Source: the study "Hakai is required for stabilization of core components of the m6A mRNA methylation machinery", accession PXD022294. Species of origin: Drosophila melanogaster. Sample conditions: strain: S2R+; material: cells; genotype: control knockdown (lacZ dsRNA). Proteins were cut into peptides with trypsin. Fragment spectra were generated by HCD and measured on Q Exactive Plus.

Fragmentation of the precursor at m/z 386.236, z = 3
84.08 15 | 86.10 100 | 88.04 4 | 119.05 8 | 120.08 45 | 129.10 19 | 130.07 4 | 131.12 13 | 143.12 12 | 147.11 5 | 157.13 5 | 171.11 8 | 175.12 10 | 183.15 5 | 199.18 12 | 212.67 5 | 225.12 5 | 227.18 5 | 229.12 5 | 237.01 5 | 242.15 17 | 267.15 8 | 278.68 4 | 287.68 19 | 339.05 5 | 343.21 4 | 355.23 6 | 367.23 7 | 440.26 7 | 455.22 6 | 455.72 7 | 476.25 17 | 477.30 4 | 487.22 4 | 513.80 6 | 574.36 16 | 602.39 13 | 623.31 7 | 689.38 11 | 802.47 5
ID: LQIIDPTTKK - high
Intensity explained: 56%
What each peak is: 84.08 -> imm K-NH3, 86.10 -> imm L/I, 88.04 -> imm D, 129.10 -> y1-H2O+, 147.11 -> y1+, 199.18 -> int(II-CO), 225.12 -> b2-NH3+, 227.18 -> int(II), 229.12 -> int(ID), 242.15 -> b2+, 278.68 -> y5-H2O++, 287.68 -> y5++, 355.23 -> b3+, 477.30 -> y4+, 513.80 -> y9-NH3++, 574.36 -> y5+, 689.38 -> y6+, 802.47 -> y7+